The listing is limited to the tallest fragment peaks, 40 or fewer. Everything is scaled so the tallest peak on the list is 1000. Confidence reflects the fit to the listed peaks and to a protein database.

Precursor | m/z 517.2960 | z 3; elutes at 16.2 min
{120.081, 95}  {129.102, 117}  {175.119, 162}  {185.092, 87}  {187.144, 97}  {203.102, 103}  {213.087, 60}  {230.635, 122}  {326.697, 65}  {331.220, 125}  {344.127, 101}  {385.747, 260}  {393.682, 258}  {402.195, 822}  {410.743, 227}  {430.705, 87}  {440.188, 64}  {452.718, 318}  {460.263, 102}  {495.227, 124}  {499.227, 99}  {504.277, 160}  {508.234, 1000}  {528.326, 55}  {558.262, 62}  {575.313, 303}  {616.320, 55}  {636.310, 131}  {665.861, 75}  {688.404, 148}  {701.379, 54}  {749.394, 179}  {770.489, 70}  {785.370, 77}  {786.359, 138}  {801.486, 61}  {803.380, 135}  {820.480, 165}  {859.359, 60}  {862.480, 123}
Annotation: 129.102 -> y(1)-H2O | 440.188 -> b(4) | 504.277 -> y(5) | 575.313 -> y(6) | 636.310 -> b(6) | 688.404 -> y(7) | 749.394 -> b(7) | 801.486 -> y(8) | 862.480 -> b(8)
Shortlist:
* SQHSPVILIAGGKDK | probable
Chemical formula: C68H116N20O21
Explained intensity: 20%
Protein match: UDP-N-acetylmuramoylalanine--D-glutamate ligase (murD, B2UPV8)
Location: 328-342
Species: Akkermansia muciniphila
Residues the ladder does not order: S1-S4, P5-V6, G11-K15

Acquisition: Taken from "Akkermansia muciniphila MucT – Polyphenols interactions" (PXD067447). Sample source (organism): Akkermansia muciniphila ATCC BAA-835. Recorded for this sample: strain: MucT (ATCC BAA-835); material: cells; medium: basal medium; treatment: vehicle control; time: 21 h. The proteins were cleaved with trypsin. Fragment spectra were generated by HCD and measured on Orbitrap Exploris 480.